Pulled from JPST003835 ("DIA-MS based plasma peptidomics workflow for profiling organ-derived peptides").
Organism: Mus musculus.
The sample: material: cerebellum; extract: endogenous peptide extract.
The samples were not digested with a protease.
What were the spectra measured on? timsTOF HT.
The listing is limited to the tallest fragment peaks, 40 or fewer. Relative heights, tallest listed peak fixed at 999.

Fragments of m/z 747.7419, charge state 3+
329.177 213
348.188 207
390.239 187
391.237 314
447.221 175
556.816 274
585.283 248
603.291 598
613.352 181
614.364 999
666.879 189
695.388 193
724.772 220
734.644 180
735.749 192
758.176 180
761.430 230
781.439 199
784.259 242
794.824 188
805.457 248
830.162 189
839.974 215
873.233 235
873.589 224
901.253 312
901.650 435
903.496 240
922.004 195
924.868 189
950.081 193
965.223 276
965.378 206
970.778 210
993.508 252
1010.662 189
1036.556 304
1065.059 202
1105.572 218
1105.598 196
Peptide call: LGGTAYAIYLLAMAAFPKKQN (90%)
Mods: none | Formula: C105H165N25O27S | Protein match: Cytochrome c oxidase subunit 7A2, mitochondrial (Cox7a2, P48771) | Location: 63-83 | Organism: Mus musculus | Observed mass: 2240.204 Da | Order not fixed by the main ion series: L1-T4, A5-Y6, A7-L11, A12-M13, P17-N21
Marked peaks: 614.364 [y5+], 903.496 [y8+], 761.430 [y6+], 1105.572 [y10+], 839.974 [y15++], 329.177 [b4+], 348.188 [internal YAI], 390.239 [internal IYL]